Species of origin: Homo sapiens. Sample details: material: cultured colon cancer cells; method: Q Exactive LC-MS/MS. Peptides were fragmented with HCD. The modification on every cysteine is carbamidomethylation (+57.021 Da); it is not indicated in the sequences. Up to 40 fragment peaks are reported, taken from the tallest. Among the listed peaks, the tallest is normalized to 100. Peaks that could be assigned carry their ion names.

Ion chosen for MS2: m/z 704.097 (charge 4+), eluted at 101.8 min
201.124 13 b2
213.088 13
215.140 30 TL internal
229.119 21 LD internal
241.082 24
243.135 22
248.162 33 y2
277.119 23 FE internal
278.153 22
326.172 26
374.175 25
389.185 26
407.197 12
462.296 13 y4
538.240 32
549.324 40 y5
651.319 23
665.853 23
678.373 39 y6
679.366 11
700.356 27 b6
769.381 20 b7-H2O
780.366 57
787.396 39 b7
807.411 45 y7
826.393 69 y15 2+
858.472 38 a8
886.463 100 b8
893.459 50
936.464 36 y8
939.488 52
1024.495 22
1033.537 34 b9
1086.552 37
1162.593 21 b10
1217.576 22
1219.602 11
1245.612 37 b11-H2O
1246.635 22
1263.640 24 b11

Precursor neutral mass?
From (m/z − 1.00728) × 4 we get 2812.359 Da.

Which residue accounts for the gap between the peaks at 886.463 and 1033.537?
Observed 147.074, residue mass 147.068, matched to phenylalanine (F).

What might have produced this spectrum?
SLDRVESVFETLVEDSAEEESTLTK
Probability: 99%
Alternatives: none close

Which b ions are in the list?
b2, b6, b7, b8, b9, b10 and b11.